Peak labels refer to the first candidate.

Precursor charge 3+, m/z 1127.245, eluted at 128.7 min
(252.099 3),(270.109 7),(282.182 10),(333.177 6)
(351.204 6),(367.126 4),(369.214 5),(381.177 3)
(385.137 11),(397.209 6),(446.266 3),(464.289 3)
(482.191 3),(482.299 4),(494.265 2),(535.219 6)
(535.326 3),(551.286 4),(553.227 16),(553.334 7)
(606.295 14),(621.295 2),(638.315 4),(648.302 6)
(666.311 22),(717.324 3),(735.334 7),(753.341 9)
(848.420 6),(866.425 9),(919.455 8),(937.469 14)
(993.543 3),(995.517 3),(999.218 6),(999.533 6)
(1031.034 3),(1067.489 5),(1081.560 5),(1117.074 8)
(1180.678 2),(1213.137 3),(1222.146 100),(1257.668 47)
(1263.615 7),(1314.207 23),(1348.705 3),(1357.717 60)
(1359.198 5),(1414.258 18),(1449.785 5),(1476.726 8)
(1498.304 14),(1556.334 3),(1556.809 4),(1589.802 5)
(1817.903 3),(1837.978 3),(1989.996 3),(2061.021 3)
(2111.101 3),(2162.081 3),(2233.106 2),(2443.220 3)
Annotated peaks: y3 +GEK 333.177; y4 +I 446.266; y5 +C(+57.02) 606.295; y10 1067.489; y12 +PV 1263.615; y14 +GR 1476.726; y15 +I 1589.802; y17 +EV 1817.903; y19 +TA 1989.996; y19++ 995.517; y20 +A 2061.021; y20++ 1031.034; y21 +T 2162.081; y21++ 1081.560; y22 +A 2233.106; y22++ 1117.074; y24 +PI 2443.220; y24++ 1222.146; y25++ +A 1257.668; y26++ +L 1314.207; y27++ +S 1357.717; y28++ +L 1414.258; y29++ +A 1449.785; y30++ +P 1498.304; b3 +DGP 270.109; b4 +D 385.137; b5 +P 482.191; b6 +A 553.227; b7 +L 666.311; b8 +S 753.341; b9 +L 866.425; b10 +A 937.469; y24-H2O++ 1213.137; y27-H2O++ 1348.705; b3-H2O 252.099; b4-H2O 367.126; b6-H2O 535.219; b7-H2O 648.302; b8-H2O 735.334; b9-H2O 848.420; b10-H2O 919.455; a7 638.315; PAL internal 282.182; PALS internal 369.214; PDPA internal 381.177; DPAL internal 397.209; PALSL internal 482.299; PDPAL internal 494.265; PALSLA internal 553.334
Interpretation: DGPDPALSLAPIATATAEVIGRPVGFAADC(+57.02)IGEK (99%)
Modifications: carbamidomethylation on C30; Elemental formula: C148H239N39O49S; Matched intensity: 90%; Backbone bonds with an ion: 20 of 33; Measured neutral mass: 3378.713 Da

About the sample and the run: The peptides result from digestion with trypsin. Source instrument: Q Exactive.